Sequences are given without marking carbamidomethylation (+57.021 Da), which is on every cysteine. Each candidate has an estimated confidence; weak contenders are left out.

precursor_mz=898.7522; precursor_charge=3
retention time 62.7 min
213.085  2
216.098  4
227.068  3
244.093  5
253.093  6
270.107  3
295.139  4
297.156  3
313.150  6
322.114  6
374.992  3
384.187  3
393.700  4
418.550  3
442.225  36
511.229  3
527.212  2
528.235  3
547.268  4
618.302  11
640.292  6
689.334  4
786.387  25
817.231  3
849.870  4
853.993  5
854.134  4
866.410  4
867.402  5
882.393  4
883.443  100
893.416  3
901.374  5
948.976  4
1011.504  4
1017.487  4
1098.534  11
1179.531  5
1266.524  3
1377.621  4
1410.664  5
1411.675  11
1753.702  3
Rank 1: DQPDGTSLSPAQSPSQSQPPAACTPR[+14.0157] - possible
Observed mass: 2693.235 Da
Interpreted peaks:
213.085  2 internal PD
216.098  4 a2
227.068  3 b2-NH3
244.093  5 b2
253.093  6 ?
270.107  3 internal PDG
295.139  4 ?
297.156  3 internal PAQ
313.150  6 a3
322.114  6 ?
374.992  3 ?
384.187  3 internal SPAQ
393.700  4 y7^2
418.550  3 ?
442.225  36 y8^2
511.229  3 ?
527.212  2 ?
528.235  3 ?
547.268  4 y4
618.302  11 y5
640.292  6 ?
689.334  4 y6
786.387  25 y7
817.231  3 ?
849.870  4 ?
853.993  5 ?
854.134  4 ?
866.410  4 y8-NH3
867.402  5 ?
882.393  4 ?
883.443  100 y8
893.416  3 ?
901.374  5 ?
948.976  4 ?
1011.504  4 y9
1017.487  4 ?
1098.534  11 y10
1179.531  5 b12-H2O
1266.524  3 ?
1377.621  4 ?
1410.664  5 y13
1411.675  11 ?
1753.702  3 ?

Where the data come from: Organism(s): Mus musculus. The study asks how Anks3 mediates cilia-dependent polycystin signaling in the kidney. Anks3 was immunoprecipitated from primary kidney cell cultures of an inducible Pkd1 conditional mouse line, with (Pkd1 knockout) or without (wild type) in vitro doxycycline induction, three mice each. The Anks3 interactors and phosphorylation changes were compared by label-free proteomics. Experimental condition: strain: Pkd1 flox/flox; Pax8rtTA; TetOCre; material: primary kidney cell culture; extract: anti-Anks3 immunoprecipitate, 75 kDa gel band. Proteolysis: trypsin. Instrument of acquisition: Q Exactive Plus.